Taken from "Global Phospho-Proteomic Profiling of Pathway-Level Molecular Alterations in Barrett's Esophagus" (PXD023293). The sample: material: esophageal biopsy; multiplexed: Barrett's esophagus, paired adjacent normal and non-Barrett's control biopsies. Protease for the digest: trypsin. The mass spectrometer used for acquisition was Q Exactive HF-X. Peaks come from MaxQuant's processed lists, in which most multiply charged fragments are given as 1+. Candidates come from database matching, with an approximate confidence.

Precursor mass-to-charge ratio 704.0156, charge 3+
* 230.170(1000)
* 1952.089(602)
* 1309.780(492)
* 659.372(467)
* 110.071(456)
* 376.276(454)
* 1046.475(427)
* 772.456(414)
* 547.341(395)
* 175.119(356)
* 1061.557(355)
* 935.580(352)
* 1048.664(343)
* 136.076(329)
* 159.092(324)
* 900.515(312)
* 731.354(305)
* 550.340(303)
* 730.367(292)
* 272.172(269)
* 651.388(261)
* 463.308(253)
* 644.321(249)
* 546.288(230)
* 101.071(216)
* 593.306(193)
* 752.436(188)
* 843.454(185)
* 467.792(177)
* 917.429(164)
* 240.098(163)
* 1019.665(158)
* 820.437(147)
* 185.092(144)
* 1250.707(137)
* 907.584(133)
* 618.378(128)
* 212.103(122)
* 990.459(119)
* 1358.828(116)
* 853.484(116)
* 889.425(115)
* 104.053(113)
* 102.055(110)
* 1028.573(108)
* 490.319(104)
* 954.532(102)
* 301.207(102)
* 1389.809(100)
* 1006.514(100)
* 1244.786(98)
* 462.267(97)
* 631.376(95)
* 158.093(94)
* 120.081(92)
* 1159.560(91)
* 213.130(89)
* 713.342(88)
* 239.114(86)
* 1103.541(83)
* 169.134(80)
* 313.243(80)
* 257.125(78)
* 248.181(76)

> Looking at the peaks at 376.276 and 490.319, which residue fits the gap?
Delta = 114.043; match: asparagine (N) (residue mass 114.043).

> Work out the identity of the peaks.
{"102.055": "imm(E)", "104.053": "imm(M)", "159.092": "imm(W)", "230.170": "whole tag", "376.276": "y1", "490.319": "y2", "547.341": "y3", "618.378": "y4", "644.321": "b4", "713.342": "b5-H2O", "731.354": "b5", "820.437": "y6", "917.429": "b6", "1046.475": "b7", "1159.560": "b8"}

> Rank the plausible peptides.
(tmt)-NNGESWELMDSAGNK(tmt) (99%)

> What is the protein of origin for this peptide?
Periplakin (PPL, O60437), residues 428 to 442.

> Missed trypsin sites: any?
Missed cleavages: none.

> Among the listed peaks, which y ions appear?
y1, y2, y3, y4 and y6.

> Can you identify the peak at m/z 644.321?
The peak at m/z 644.321 is assigned to b4, which represents the first 4 residues (NNGE), charge 1+.